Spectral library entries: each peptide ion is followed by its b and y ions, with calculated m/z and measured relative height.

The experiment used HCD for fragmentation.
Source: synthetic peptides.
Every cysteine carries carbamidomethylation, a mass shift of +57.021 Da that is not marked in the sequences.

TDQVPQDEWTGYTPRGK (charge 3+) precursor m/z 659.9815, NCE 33
147.113	10	y1
217.082	220	b2
345.140	559	b3
444.209	120	b4
457.288	200	y4
558.336	180	y5
655.312	30	y11^2
719.341	50	y12^2
721.399	80	y6
767.868	999	y13^2
778.421	330	y7
817.402	80	y14^2
879.468	360	y8
1065.548	170	y9
1194.590	80	y10
1309.617	200	y11
1437.676	10	y12
1534.729	30	y13

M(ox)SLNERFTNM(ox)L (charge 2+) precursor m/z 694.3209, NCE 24
235.075	350	b2
279.137	370	y2
348.159	160	b3
393.180	150	y3
555.256	290	b9^2
628.774	999	b10^2
747.345	140	b6
797.397	130	y6
894.414	140	b7
926.440	210	y7
995.461	300	b8
1040.483	460	y8
1109.504	430	b9
1153.567	260	y9

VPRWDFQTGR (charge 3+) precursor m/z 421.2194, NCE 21
231.127	20	y4^2
232.140	40	y2
304.661	20	y5^2
327.672	60	b5^2
333.188	210	y3
401.206	30	b6^2
461.247	130	y4
465.235	50	b7^2
533.265	70	y8^2
581.791	999	y9^2
608.315	40	y5
654.336	80	b5
801.404	60	b6